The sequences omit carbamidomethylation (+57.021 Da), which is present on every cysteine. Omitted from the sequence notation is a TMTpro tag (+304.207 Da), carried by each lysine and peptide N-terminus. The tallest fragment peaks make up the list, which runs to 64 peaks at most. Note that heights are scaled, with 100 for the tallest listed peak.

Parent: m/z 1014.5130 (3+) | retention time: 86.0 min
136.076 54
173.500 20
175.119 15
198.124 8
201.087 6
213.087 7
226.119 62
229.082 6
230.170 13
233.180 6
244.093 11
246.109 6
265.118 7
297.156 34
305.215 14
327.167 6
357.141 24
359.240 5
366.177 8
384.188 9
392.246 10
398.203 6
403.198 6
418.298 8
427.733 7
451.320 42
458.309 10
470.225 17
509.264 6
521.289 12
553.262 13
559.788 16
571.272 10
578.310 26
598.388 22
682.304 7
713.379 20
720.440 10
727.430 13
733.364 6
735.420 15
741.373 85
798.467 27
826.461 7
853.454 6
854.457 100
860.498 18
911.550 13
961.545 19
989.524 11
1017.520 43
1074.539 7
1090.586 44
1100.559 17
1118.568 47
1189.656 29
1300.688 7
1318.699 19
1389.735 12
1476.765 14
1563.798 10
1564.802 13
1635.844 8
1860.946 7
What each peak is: {"175.119": "y1 +R", "359.240": "y3 +LA", "458.309": "y4 +V", "720.440": "y6 +YV", "392.246": "b1 +S", "521.289": "b2 +E", "578.310": "b3 +G", "741.373": "b4 +Y", "854.457": "b5 +L", "1017.520": "b6 +Y", "1118.568": "b7 +T", "860.498": "y8-18", "961.545": "y9-64", "1090.586": "y10-64", "1189.656": "y11-64", "1318.699": "y12-64", "1389.735": "y13-64", "1476.765": "y14-64", "1563.798": "y15-64", "1100.559": "b7-18", "713.379": "a4", "826.461": "a5", "989.524": "a6", "246.109": "internal ASS", "297.156": "internal PQA", "327.167": "internal TPQ", "384.188": "internal PQAS", "398.203": "internal TPQA", "136.076": "Y immonium", "305.215": "intact tag", "1564.802": "y15-64 M+1"}
Leading candidate: SEGYLYTPQASSAEVEM[Oxidation]SAYVVLAR (confidence 0.90)
Formula: C128[13C]7H210N30[15N]2O45S; Error: +4.9 ppm; Share of listed intensity explained: 62%; Cleavages seen: 11 of 24

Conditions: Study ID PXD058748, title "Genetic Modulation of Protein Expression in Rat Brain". Taxon: Rattus norvegicus. Sample conditions: material: whole brain. The digestion used trypsin. The instrument was Orbitrap Fusion, and the fragmentation method was HCD.